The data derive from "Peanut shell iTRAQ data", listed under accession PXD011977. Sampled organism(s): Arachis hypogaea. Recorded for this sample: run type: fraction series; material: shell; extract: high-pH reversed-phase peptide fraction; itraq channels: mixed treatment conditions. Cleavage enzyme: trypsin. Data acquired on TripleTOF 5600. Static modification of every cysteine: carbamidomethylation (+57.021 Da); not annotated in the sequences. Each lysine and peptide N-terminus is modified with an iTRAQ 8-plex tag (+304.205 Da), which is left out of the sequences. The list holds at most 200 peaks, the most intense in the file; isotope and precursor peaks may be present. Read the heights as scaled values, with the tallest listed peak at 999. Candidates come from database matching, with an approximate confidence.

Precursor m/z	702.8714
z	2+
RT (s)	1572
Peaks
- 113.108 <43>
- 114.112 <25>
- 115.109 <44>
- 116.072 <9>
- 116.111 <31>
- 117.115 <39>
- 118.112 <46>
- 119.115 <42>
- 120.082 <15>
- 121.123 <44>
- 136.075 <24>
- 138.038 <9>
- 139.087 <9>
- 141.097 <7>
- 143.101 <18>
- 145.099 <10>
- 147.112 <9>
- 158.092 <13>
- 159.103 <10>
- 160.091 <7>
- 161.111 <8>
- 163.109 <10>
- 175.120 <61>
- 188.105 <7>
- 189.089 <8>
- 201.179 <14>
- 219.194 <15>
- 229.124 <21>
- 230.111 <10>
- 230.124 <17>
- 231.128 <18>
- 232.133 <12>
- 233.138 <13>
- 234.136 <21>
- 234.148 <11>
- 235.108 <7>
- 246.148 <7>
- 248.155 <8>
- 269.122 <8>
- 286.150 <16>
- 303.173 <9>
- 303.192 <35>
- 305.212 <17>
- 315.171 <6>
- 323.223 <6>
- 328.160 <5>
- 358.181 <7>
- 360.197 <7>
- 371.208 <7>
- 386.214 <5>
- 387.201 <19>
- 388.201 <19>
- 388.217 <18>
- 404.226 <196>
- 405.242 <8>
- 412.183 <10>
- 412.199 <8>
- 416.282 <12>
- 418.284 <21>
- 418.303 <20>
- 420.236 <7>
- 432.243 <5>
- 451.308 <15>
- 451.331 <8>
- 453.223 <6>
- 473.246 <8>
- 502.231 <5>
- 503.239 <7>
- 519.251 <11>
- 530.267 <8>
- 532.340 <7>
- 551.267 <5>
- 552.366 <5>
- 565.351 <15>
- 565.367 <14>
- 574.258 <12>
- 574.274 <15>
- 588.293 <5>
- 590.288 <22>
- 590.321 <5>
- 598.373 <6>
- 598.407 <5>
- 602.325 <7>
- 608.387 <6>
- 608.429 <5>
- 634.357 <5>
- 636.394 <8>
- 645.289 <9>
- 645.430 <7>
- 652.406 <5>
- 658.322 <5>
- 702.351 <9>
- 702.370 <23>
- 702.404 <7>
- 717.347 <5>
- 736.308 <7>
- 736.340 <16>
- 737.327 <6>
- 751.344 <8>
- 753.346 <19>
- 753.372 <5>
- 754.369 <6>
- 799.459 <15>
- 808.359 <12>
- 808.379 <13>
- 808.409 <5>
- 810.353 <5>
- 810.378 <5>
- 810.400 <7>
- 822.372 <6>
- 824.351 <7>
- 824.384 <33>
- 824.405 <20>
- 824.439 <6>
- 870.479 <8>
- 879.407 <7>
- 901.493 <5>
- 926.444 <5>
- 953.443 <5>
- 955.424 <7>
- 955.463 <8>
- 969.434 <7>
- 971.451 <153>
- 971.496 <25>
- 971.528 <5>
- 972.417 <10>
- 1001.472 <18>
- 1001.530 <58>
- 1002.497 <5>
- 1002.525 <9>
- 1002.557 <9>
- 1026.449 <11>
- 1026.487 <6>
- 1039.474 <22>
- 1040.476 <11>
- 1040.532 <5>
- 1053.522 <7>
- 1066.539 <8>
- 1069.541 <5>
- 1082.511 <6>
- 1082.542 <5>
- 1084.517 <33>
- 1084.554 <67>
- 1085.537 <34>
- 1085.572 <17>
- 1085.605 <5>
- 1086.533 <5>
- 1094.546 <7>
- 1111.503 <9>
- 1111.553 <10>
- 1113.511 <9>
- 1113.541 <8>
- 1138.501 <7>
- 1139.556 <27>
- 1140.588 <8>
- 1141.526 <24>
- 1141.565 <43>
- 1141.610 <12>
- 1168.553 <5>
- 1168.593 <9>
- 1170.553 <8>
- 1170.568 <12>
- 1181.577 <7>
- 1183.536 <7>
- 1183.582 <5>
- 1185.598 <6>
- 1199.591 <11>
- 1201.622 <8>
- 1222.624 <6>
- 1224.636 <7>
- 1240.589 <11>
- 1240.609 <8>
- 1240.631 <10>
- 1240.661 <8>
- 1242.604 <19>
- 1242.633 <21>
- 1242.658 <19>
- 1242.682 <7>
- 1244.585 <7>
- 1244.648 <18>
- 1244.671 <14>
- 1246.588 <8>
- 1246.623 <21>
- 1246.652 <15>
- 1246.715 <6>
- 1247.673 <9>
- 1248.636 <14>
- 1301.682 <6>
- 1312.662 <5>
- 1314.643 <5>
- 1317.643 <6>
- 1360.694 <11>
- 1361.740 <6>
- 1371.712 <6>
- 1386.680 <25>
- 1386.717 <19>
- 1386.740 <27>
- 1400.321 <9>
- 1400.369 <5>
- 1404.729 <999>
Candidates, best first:
* IFSYADTQR (99%)
Modifications: only the fixed ones; Precursor error: -4.9 ppm; Intensity explained: 24%; Bond coverage: 8 of 8; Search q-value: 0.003; Protein: Catalase (Ahy_A07g034852, A0A445CCX1)
Peak identities: [(175.120, "y1"), (303.173, "y2"), (404.226, "y3"), (519.251, "y4"), (590.288, "y5"), (753.346, "y6"), (418.303, "b1"), (565.367, "b2"), (652.406, "b3"), (1001.530, "b6"), (158.092, "y1-NH3"), (286.150, "y2-NH3"), (386.214, "y3-H2O"), (387.201, "y3-NH3"), (502.231, "y4-NH3"), (736.340, "y6-NH3"), (822.372, "y7-H2O"), (412.183, "y7-NH3 2+"), (969.434, "y8-H2O"), (1084.554, "b7-H2O"), (136.075, "immonium Y"), (305.212, "cleaved tag"), (113.108, "reporter ion"), (114.112, "reporter ion"), (115.109, "reporter ion"), (116.111, "reporter ion"), (117.115, "reporter ion"), (118.112, "reporter ion"), (119.115, "reporter ion"), (121.123, "reporter ion"), (1002.525, "b6 isotope")]